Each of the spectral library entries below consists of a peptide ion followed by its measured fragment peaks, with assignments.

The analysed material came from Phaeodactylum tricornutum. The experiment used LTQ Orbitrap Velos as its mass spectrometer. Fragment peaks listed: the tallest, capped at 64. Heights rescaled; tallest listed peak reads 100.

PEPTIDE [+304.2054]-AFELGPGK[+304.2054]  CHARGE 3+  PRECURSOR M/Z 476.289
102.055 10 E immonium
110.071 9
129.102 4
136.075 5
139.086 3
141.094 6
143.100 7
145.107 8
147.109 6
149.116 5
155.081 14 int(GP)
159.103 3
161.110 3
162.093 3
169.076 6
175.118 9
187.086 7
187.143 3
201.183 16
203.183 6
205.190 5
215.138 3
219.193 21
221.193 9
223.200 6
257.091 3
277.118 4 int(FE)
290.153 4
303.197 73 y3(2+)
305.209 14 cleaved tag
331.707 10 y4(2+)
335.147 3
362.228 3
375.175 6
376.245 50 b1
418.289 5
434.251 11
444.300 12
447.322 2
451.314 25 y1
465.278 4
465.531 4
467.273 2
471.527 6
471.781 6
491.272 21
495.319 12 a2
507.336 3
508.335 100 y2
515.320 3
523.314 39 b2
605.388 32 y3
621.417 7
624.361 12 a3
651.351 4
652.355 91 b3
662.410 26 y4
677.345 3
705.349 11
737.442 2 a4
765.440 10 b4
788.382 8
806.388 7
822.458 13 b5
Posterior probability: 99%

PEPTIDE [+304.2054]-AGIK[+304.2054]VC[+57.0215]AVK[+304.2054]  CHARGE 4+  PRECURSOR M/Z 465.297
129.102 2
133.043 11 C(cam) immonium
141.093 4
141.102 2
143.099 4
143.118 4
145.100 4
145.109 5
147.110 3
153.106 6
153.111 7
157.097 2
158.081 2
159.104 2
161.111 3
169.098 4
201.183 13
203.184 5
204.080 5 int(C[+57.0215]A-28)
219.194 16
221.194 6
223.201 2
232.075 6 int(C[+57.0215]A)
240.134 2
252.694 2
260.106 3 int(VC[+57.0215])
275.695 2 y2(2+)
305.204 7
305.215 8 cleaved tag
326.889 4
331.143 5 int(VC[+57.0215]A)
376.247 7 b1
388.284 5
391.230 2 y4(2+)
432.266 2
433.268 33 b2
450.314 4
451.315 52 y1
461.299 5
475.832 6
489.329 12
489.828 100 b4(2+)
518.358 3 a3
525.364 5
538.863 3
539.362 28 b5(2+)
546.353 10 b3
550.384 20 y2
563.378 8
573.374 2
573.874 9
601.394 3
605.378 2
619.378 14 b6(2+)
621.421 19 y3
640.900 7
654.398 2
654.898 14 b7(2+)
674.448 6
760.469 2
763.442 2 y4-18
781.452 17 y4
880.523 3 y5
1817.740 2
Posterior probability: 99%